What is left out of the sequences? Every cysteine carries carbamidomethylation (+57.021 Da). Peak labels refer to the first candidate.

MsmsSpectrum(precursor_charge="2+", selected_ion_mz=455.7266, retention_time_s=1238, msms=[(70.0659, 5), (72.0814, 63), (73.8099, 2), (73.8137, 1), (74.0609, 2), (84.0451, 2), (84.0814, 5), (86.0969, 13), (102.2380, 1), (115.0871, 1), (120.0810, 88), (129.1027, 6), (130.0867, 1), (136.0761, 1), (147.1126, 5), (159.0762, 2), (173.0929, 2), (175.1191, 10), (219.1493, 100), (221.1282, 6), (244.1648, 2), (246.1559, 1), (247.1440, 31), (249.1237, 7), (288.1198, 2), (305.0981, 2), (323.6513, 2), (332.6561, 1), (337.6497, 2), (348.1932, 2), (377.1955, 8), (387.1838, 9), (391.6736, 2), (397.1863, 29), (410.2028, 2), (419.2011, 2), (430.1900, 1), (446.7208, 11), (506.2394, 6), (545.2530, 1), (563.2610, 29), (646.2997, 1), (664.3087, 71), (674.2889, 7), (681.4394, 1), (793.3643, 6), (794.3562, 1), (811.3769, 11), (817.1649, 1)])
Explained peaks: [(175.1191, "y1"), (246.1559, "y2"), (377.1955, "y3"), (506.2394, "y4"), (563.2610, "y5"), (664.3087, "y6"), (332.6561, "y6++"), (811.3769, "y7"), (247.1440, "b2"), (348.1932, "b3"), (545.2530, "y5-H2O"), (646.2997, "y6-H2O"), (323.6513, "y6-H2O++"), (793.3643, "y7-H2O"), (794.3562, "y7-NH3"), (397.1863, "y7-H2O++"), (219.1493, "a2"), (446.7208, "p-H2O++"), (159.0762, "TG internal"), (221.1282, "FT-CO internal"), (249.1237, "FT internal"), (288.1198, "TGE internal"), (72.0814, "imm V"), (74.0609, "imm T"), (84.0451, "imm E-H2O"), (120.0810, "imm F")]
Potential peptides:
- VFTGEMAR (secure, 99%)
Formula: C39H63N11O12S | Monoisotopic mass: 909.4378 Da | Backbone bonds with an ion: 7 of 7 | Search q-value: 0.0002 | Precursor neutral mass: 909.439 Da

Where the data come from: Organism(s): Psylliodes chrysocephalus. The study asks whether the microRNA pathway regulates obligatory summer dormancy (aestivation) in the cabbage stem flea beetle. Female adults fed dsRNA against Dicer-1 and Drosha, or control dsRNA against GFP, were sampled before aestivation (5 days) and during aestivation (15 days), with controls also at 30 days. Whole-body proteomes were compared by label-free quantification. Experimental condition: material: whole body, adult females (pool of 4). The sample was digested using trypsin. Instrument: Q Exactive; fragmentation: HCD.